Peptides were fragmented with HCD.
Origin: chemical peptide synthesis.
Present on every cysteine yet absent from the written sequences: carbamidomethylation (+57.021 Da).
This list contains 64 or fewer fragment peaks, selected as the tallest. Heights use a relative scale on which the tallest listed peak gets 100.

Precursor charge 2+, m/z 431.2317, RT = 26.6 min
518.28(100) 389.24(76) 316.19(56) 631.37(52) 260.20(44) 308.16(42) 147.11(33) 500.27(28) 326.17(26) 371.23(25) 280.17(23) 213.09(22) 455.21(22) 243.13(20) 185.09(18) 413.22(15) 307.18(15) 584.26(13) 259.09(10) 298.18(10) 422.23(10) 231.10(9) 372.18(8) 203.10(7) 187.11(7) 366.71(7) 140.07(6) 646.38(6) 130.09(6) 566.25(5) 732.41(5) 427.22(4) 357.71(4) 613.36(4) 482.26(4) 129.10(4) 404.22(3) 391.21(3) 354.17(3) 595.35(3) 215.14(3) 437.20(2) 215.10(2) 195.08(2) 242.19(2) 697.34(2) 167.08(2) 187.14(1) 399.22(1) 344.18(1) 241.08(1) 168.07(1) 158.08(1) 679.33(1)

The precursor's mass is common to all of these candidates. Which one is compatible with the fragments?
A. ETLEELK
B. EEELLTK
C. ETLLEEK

A, sequence ETLEELK. Matches (b and y ions) = 10 for A, 4 for B and 8 for C.

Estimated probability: 99%
Assigned peaks:
y1-H2O: 129.10
y1-NH3: 130.09
y1: 147.11
int TL-CO: 187.14
a2: 203.10
b2-H2O: 213.09
int TL: 215.14
b2: 231.10
int EE-H2O: 241.08
y2-H2O: 242.19
int LE: 243.13
int EE: 259.09
y2: 260.20
y5-H2O²⁺: 307.18
y5²⁺: 316.19
b3-H2O: 326.17
b3: 344.18
int LEE-H2O: 354.17
y6-H2O²⁺: 357.71
y6²⁺: 366.71
y3-H2O: 371.23
int LEE: 372.18
y3: 389.24
precursor-H2O²⁺: 422.23
b4-H2O: 455.21
y4-H2O: 500.27
y4: 518.28
b5-H2O: 584.26
y5-H2O: 613.36
y5: 631.37
b6-H2O: 697.34
y6: 732.41